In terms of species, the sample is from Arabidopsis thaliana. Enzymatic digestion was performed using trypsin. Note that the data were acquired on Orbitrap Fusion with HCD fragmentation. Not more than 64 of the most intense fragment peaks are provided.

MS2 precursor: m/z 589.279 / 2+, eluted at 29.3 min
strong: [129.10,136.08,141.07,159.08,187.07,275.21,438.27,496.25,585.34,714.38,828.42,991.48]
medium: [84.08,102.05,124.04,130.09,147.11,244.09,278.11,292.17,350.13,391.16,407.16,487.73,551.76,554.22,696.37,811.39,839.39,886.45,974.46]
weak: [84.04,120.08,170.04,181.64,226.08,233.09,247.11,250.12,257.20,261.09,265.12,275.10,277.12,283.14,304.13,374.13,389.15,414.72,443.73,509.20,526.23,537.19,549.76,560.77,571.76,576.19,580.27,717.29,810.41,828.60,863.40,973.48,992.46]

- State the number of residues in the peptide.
  Length: 9 residues.

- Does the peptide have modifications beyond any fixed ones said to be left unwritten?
  No modifications to list.

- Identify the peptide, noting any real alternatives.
  GEYNEFYKK (confident)

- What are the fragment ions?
  147.11  y1
275.21  y2
438.27  y3
585.34  y4
714.38  y5
828.42  y6
414.72  y6 2+
991.48  y7
496.25  y7 2+
560.77  y8 2+
187.07  b2
350.13  b3
129.10  y1-H2O
130.09  y1-NH3
257.20  y2-H2O
696.37  y5-H2O
810.41  y6-H2O
811.39  y6-NH3
973.48  y7-H2O
974.46  y7-NH3
487.73  y7-NH3 2+
551.76  y8-H2O 2+
576.19  b5-NH3
159.08  a2
580.27  p-H2O 2+
226.08  internal NE-H2O
244.09  internal NE
250.12  internal YN-CO
277.12  internal EF
278.11  internal YN
292.17  internal YK
389.15  internal EYN-H2O
391.16  internal NEF
407.16  internal EYN
554.22  internal YNEF
84.04  E-H2O immonium
84.08  K-NH3 immonium
102.05  E immonium
120.08  F immonium
136.08  Y immonium

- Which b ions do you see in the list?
  b2 and b3.